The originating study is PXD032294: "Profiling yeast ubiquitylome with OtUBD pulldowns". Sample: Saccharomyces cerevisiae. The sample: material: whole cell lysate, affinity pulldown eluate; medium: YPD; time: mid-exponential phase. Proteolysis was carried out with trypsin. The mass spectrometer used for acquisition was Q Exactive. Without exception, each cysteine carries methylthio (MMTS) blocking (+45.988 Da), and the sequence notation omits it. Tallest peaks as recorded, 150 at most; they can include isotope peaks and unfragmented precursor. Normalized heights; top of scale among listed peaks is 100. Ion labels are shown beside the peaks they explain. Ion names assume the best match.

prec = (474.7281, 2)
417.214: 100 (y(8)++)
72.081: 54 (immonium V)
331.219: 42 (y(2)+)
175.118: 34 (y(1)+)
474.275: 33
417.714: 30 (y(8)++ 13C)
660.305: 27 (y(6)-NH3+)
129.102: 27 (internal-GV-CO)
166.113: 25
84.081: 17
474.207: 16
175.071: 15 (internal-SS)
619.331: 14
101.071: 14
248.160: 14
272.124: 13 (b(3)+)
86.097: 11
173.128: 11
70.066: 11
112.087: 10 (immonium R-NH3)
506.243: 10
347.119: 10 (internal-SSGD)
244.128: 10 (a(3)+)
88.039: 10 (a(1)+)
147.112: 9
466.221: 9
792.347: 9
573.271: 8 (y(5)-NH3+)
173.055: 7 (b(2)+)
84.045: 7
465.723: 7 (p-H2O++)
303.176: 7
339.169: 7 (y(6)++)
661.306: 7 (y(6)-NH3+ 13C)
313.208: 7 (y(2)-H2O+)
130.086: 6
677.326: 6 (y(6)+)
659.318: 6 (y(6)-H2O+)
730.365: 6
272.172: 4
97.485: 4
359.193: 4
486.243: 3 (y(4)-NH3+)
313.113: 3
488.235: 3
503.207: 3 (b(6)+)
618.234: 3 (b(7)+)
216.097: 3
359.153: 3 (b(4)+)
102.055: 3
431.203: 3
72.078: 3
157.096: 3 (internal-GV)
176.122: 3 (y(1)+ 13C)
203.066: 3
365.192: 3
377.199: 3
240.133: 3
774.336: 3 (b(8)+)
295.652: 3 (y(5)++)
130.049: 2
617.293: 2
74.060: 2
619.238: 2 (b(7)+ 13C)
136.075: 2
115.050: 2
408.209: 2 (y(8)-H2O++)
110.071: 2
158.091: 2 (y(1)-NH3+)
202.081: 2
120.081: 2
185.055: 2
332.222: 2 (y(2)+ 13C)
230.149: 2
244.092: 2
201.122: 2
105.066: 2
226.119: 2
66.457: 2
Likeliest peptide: DGVSSGDRR
Match confidence: 0.99
Alternative assignments: n/a
Precursor mass error: -0.4 ppm | Share of listed intensity explained: 61% | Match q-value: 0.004 | From protein: Protein LDB19 (LDB19, Q12502) | Residues: 310-318 | Observed mass: 947.442 Da | Order not shown by the fragments: S5-G6